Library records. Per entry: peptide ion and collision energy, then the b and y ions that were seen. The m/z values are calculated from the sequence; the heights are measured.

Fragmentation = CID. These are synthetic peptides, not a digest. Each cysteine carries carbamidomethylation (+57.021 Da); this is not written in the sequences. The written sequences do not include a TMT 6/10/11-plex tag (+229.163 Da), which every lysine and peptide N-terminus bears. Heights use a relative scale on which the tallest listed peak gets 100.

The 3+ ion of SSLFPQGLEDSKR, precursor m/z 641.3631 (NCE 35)
310.208	100	y3^2
317.202	10	b1
367.722	43	y4^2
404.234	17	b2
432.243	2	y5^2
488.785	7	y6^2
517.318	62	b3
532.377	5	y2
581.325	5	y8^2
619.409	50	y3
629.851	55	y9^2
664.387	95	b4
703.385	31	y10^2
734.436	7	y4
759.927	19	y11^2
761.440	7	b5
803.444	43	y12^2
863.478	10	y5
874.485	64	b12^2
889.498	17	b6
946.520	10	b7
976.562	2	y6
1033.584	7	y7
1059.604	5	b8
1188.646	10	b9
1258.695	14	y9
1303.673	26	b10

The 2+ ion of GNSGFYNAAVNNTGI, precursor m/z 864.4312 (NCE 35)
290.171	2	y3
401.235	3	b2
404.214	5	y4
488.267	3	b3
518.257	35	y5
545.288	5	b4
617.325	18	y6
688.362	20	y7
692.357	17	b5
759.400	15	y8
855.420	29	b6
873.442	2	y9
969.463	21	b7
1036.506	8	y10
1040.500	38	b8
1111.537	44	b9
1183.574	2	y11
1210.605	100	b10
1240.596	3	y12
1324.648	26	b11
1327.628	3	y13
1438.691	6	b12

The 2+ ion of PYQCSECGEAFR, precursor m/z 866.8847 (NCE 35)
322.187	11	y2
327.223	3	b1
393.224	40	y3
478.201	5	y8^2
490.286	40	b2
522.267	2	y4
579.289	16	y5
618.345	49	b3
622.245	3	y10^2
739.319	90	y6
778.376	43	b4
955.394	32	y8
994.450	100	b6
1115.424	49	y9
1154.481	30	b7
1211.502	16	b8
1243.483	25	y10
1340.545	89	b9
1406.546	21	y11
1411.582	43	b10
1558.650	43	b11

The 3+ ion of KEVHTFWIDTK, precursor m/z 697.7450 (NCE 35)
294.218	1	b1^2
358.739	25	b2^2
376.276	17	y1
408.273	13	b3^2
446.260	2	y5^2
476.803	33	b4^2
477.323	100	y2
519.795	2	y6^2
527.326	40	b5^2
570.319	3	y7^2
587.428	15	b1
592.350	80	y3
600.861	98	b6^2
638.848	9	y8^2
688.382	22	y9^2
705.434	30	y4
716.471	20	b2
750.442	47	b8^2
752.904	1	y10^2
807.956	91	b9^2
815.539	11	b3
858.480	4	b10^2
891.514	53	y5
952.598	9	b4
1038.582	25	y6
1053.646	2	b5
1139.630	16	y7
1276.689	4	y8
1375.757	1	y9

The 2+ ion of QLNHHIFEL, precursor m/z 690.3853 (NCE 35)
261.145	2	y2
358.229	2	b1
361.711	2	b4^2
398.211	1	y6^2
408.213	8	y3
430.240	79	b5^2
455.233	1	y7^2
471.313	3	b2
486.782	93	b6^2
521.297	3	y4
560.317	39	b7^2
585.356	9	b3
624.838	100	b8^2
658.356	20	y5
722.415	50	b4
795.415	3	y6
859.474	17	b5
909.458	1	y7
972.558	12	b6
1022.542	1	y8

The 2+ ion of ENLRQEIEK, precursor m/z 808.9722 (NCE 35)
359.213	9	b1
371.724	1	b4^2
376.276	42	y1
435.753	2	b5^2
473.256	8	b2
500.275	3	b6^2
505.318	15	y2
516.306	2	y6^2
556.817	4	b7^2
572.848	7	y7^2
586.340	8	b3
618.402	37	y3
621.338	31	b8^2
629.869	100	y8^2
742.441	17	b4
747.445	11	y4
870.500	7	b5
875.504	15	y5
999.542	38	b6
1031.605	4	y6
1112.626	11	b7
1144.689	1	y7
1241.669	49	b8
1258.732	9	y8

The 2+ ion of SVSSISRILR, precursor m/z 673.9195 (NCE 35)
288.203	19	y2
317.202	6	b1
401.287	6	y3
416.271	7	b2
422.772	1	y7^2
466.288	4	y8^2
473.780	8	b7^2
503.303	4	b3
515.822	13	y9^2
530.322	7	b8^2
557.388	5	y4
586.864	27	b9^2
590.335	4	b4
644.420	100	y5
703.419	6	b5
757.504	3	y6
790.451	4	b6
844.536	3	y7
931.568	9	y8
946.552	4	b7
1030.637	2	y9
1059.636	29	b8
1172.720	26	b9

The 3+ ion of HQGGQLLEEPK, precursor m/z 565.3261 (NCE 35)
237.168	9	y2^2
248.147	1	b2^2
366.210	1	y4^2
367.229	2	b1
369.198	19	b5^2
376.276	8	y1
422.753	1	y5^2
425.740	66	b6^2
473.328	99	y2
479.295	2	y6^2
482.282	32	b7^2
495.288	2	b2
543.324	2	y7^2
546.804	44	b8^2
552.309	1	b3
602.371	26	y3
609.331	1	b4
611.325	100	b9^2
659.851	2	b10^2
664.375	1	y10^2
731.414	32	y4
737.389	5	b5
844.498	7	y5
850.473	6	b6
963.557	4	b7
1092.600	2	b8
1221.642	2	b9